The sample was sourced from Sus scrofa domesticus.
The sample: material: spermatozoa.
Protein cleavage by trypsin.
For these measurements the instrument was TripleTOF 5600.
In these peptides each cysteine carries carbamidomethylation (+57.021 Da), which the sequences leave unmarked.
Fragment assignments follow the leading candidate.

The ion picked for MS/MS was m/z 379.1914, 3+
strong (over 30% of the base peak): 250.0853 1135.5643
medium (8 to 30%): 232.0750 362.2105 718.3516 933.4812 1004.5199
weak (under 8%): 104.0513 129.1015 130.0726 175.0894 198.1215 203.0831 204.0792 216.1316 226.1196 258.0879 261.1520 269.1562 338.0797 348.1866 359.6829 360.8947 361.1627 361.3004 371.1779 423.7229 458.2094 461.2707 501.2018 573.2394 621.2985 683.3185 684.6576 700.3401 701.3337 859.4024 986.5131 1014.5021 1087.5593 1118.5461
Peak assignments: 104.05 is immonium M, 129.10 is y(1)-H2O+, 175.09 is a(2)+, 203.08 is b(2)+, 261.15 is y(2)+, 348.19 is y(3)+, 359.68 is y(6)++, 423.72 is y(7)++, 461.27 is y(4)+, 621.30 is y(5)+, 700.34 is y(6)-H2O+, 701.33 is y(6)-NH3+, 718.35 is y(6)+, 933.48 is y(8)+, 986.51 is y(9)-H2O+, 1004.52 is y(9)+
Candidate: MASKPCISNK (confident, 99%)
Formula: C46H82N14O15S2 | Mass error: -0.2 ppm | Share of listed intensity explained: 32% | Bond coverage: 8 of 9 | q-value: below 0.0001 | Protein match: A-kinase anchoring protein 4 (AKAP4, A0A286ZWH7) | Residues: 524-533